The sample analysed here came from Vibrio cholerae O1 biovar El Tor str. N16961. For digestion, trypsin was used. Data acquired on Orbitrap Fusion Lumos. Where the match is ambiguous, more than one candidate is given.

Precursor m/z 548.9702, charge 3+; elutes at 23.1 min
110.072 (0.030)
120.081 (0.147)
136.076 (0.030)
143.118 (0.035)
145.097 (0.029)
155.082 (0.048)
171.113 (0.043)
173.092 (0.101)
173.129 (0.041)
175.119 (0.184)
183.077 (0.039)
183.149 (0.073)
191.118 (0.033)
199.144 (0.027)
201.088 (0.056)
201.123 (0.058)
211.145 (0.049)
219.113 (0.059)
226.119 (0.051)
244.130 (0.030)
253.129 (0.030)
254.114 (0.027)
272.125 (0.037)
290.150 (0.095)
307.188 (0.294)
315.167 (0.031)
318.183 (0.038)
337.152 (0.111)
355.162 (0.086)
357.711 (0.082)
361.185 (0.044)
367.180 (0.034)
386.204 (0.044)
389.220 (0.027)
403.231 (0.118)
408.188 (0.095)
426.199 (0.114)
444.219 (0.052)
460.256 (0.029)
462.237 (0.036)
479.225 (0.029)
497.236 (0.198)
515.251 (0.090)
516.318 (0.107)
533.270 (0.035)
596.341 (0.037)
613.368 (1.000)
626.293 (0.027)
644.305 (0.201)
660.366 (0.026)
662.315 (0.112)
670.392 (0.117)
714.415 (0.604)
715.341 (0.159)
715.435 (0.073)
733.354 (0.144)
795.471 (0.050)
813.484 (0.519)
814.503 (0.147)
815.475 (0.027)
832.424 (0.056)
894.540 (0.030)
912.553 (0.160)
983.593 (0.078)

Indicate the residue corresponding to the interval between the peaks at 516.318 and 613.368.
That is a gap of 97.050, so it matches proline (P) (residue mass 97.053).

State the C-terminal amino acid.
Arginine, i.e. R.

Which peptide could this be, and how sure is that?
EAATAAFAVVTPILDR
Reliability: secure

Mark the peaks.
175.119 [y1 +R], 290.150 [y2 +D], 403.231 [y3 +L], 516.318 [y4 +I], 613.368 [y5 +P], 307.188 [y5++], 714.415 [y6 +T], 357.711 [y6++], 813.484 [y7 +V], 912.553 [y8 +V], 983.593 [y9 +A], 201.088 [b2 +EA], 272.125 [b3 +A], 515.251 [b6 +TAA], 662.315 [b7 +F], 733.354 [b8 +A], 832.424 [b9 +V], 386.204 [y3-NH3], 596.341 [y5-NH3], 795.471 [y7-H2O], 894.540 [y8-H2O], 183.077 [b2-H2O], 254.114 [b3-H2O], 355.162 [b4-H2O], 426.199 [b5-H2O], 497.236 [b6-H2O], 644.305 [b7-H2O], 715.341 [b8-H2O], 173.092 [a2], 244.130 [a3], 143.118 [int. AV-CO], 171.113 [int. AV], 173.129 [int. VT-CO], 183.149 [int. PI-CO], 191.118 [int. AF-CO], 199.144 [int. VV], 201.123 [int. VT], 211.145 [int. PI], 219.113 [int. AF], 315.167 [int. AATA], 318.183 [int. FAV], 389.220 [int. AFAV], 120.081 [F immonium]

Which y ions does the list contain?
y1, y2, y3, y4, y5, y6, y7, y8 and y9.

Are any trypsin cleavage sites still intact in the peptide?
None were missed.